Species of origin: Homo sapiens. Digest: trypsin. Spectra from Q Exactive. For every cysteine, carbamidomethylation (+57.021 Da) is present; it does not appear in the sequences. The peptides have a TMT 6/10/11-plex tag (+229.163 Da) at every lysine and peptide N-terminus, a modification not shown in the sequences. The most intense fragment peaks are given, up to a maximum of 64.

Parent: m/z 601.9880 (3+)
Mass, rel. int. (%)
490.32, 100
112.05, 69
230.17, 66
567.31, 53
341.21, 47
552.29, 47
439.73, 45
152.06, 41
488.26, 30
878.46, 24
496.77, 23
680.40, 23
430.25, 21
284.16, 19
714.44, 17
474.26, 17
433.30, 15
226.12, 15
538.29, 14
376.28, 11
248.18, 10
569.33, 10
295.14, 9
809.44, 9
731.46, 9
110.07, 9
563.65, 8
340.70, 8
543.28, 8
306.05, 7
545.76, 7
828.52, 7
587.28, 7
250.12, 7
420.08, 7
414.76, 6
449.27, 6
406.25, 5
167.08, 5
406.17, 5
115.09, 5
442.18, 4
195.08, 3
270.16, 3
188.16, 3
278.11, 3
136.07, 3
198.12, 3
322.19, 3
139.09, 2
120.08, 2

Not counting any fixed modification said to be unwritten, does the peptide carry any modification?
Yes. Modification(s): phosphorylation on S6.

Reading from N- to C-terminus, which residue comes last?
Lysine, written K.

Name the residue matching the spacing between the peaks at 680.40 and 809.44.
The residue matching the gap of 129.04 is glutamate (E), residue mass 129.04.

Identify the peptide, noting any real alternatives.
AEHLES[Phospho]PQLGGK
How sure: 99%
Other possibilities: none

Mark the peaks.
110.07 is imm(H), 230.17 is intact tag, 284.16 is b3(2+), 340.70 is b4(2+), 376.28 is y1, 406.25 is y6-NH3(2+), 414.76 is y6(2+), 430.25 is b2, 433.30 is y2, 439.73 is b6-H3PO4(2+), 449.27 is y7-H3PO4(2+), 488.26 is b7-H3PO4(2+), 490.32 is y3, 552.29 is b8-H3PO4(2+), 567.31 is b3, 569.33 is precursor-H3PO4(3+), 680.40 is b4, 714.44 is y5-NH3, 731.46 is y5, 809.44 is b5, 828.52 is y6, 878.46 is b6-H3PO4

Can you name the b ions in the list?
b2, b3, b4 and b5.